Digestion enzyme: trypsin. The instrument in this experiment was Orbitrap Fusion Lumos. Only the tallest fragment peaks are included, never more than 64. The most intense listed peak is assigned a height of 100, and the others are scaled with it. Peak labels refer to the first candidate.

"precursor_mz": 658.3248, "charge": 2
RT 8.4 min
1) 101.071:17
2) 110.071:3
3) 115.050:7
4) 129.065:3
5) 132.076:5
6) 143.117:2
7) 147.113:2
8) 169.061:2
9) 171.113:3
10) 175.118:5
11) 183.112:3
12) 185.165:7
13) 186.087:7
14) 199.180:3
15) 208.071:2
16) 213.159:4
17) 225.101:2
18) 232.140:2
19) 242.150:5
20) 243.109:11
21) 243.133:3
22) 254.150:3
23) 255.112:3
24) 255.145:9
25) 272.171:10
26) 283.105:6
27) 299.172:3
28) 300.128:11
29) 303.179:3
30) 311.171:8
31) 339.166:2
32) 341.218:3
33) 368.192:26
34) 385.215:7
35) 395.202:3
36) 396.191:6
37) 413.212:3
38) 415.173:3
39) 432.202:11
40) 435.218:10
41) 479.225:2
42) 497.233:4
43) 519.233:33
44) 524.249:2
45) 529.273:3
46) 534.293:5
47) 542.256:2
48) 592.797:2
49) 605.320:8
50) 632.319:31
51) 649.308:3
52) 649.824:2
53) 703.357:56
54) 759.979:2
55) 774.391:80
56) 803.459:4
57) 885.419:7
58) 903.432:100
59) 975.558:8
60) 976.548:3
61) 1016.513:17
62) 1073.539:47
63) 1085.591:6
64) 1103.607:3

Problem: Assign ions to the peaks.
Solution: y1 = 175.118; y2 = 272.171; y3 = 432.202; y4 = 519.233; y5 = 632.319; y6 = 703.357; y7 = 774.391; y8 = 903.432; y9 = 1016.513; y10 = 1073.539; b2 = 115.050; b3 = 243.109; b4 = 300.128; b5 = 413.212; b6 = 542.256; y2-NH3 = 255.145; y3-NH3 = 415.173; y8-H2O = 885.419; b3-H2O = 225.101; b4-NH3 = 283.105; b5-H2O = 395.202; b5-NH3 = 396.191; b6-H2O = 524.249; a5 = 385.215; int(GL-CO) = 143.117; int(GL) = 171.113; int(GQ) = 186.087; int(LE) = 243.133; int(QGL) = 299.172; immonium Q = 101.071

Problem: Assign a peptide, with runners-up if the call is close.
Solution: GGQGLEAALSC[Carbamidomethyl]PR [99%]